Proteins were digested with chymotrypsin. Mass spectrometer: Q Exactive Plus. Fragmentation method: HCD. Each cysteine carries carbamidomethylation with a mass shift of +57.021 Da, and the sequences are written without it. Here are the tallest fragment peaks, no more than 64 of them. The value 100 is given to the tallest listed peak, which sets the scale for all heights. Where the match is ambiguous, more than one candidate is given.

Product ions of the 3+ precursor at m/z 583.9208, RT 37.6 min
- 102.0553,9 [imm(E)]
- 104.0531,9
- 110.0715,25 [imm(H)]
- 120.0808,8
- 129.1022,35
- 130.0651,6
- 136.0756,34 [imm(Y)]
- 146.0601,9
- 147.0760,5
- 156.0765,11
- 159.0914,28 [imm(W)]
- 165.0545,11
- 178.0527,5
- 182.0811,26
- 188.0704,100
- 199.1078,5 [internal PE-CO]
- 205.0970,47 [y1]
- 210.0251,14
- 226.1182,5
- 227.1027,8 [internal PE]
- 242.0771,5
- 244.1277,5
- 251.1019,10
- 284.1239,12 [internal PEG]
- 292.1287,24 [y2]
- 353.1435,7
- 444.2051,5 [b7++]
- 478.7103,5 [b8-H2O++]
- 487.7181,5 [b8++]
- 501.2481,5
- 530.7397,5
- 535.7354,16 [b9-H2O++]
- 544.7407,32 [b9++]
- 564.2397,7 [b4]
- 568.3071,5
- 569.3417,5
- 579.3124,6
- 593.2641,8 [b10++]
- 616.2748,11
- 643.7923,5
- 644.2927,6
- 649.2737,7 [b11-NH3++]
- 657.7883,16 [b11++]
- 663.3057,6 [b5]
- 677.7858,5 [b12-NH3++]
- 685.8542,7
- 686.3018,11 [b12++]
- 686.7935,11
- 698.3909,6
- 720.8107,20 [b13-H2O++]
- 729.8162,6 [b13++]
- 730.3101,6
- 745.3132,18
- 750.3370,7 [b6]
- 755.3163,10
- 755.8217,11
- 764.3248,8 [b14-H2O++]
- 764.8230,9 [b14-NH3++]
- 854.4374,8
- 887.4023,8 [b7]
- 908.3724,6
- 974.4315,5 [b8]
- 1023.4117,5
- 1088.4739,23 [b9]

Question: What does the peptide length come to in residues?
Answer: Peptide length = 15 residues.

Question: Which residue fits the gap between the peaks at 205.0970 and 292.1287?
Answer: Gap of 87.0317 observed, consistent with residue mass 87.0320 for serine (S).

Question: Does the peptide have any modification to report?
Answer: No.

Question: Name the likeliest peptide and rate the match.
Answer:
1. YREDVSHSNPEGSSW	99%

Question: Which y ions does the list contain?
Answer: y1 and y2.

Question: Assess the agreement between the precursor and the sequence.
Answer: We calculate m/z 583.9203, so the error is +0.9 ppm.

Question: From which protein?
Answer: Tectonin beta-propeller repeat-containing protein 1 (TECPR1, Q7Z6L1), residues 222 to 236.